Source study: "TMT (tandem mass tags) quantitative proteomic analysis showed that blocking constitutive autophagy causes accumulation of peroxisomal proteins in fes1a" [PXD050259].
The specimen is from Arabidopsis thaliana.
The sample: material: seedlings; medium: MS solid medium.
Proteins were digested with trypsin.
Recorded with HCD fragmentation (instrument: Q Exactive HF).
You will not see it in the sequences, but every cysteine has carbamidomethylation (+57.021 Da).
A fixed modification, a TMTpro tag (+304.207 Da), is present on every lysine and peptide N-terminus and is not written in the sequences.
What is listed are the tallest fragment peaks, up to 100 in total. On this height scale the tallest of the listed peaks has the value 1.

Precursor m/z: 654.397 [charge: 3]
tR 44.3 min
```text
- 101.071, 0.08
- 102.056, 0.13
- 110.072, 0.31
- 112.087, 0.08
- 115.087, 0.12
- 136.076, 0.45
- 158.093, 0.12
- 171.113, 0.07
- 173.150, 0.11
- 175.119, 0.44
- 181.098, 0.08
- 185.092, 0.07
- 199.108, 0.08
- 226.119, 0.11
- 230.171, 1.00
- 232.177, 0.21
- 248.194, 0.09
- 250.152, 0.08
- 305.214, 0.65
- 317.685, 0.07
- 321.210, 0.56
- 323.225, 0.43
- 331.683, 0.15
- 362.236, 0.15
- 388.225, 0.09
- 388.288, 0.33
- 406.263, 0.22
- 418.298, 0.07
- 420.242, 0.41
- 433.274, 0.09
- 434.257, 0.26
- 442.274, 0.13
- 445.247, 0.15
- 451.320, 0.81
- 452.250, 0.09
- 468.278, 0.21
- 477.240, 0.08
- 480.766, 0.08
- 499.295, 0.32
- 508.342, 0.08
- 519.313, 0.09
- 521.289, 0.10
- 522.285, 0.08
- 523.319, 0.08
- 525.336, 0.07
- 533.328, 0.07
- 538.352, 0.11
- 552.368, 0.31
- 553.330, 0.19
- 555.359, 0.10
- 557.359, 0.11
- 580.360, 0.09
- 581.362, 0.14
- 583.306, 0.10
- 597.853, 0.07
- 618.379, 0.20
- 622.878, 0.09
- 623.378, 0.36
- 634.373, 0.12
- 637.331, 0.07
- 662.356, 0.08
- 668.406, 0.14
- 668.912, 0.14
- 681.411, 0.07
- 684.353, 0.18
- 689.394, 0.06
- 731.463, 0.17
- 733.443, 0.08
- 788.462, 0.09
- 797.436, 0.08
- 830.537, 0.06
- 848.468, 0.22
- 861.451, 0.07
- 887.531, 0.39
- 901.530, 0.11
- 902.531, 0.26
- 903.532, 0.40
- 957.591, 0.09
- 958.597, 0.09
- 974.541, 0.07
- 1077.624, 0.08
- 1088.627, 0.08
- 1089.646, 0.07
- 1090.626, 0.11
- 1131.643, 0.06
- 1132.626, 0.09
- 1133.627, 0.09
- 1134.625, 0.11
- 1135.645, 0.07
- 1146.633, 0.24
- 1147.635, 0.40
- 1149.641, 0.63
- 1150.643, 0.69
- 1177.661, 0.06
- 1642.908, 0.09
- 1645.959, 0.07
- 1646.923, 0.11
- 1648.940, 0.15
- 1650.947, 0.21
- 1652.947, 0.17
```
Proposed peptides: {"ESLVDKETK": "90%"}
Modifications: only the fixed ones | Molecular formula: C68[13C]21H152N14[15N]6O27 | Share of listed intensity explained: 17% | Bonds covered: 8 of 8 | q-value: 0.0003 | Order not fixed by the main ion series: none
Fragment matches: y1 451.32; cleaved tag 305.21; y2 552.37; b1 434.26; b5 848.47; a1 406.26; imm E 102.06; b3 634.37; y4(2+) 557.36; b2 521.29; b4 733.44; y3 681.41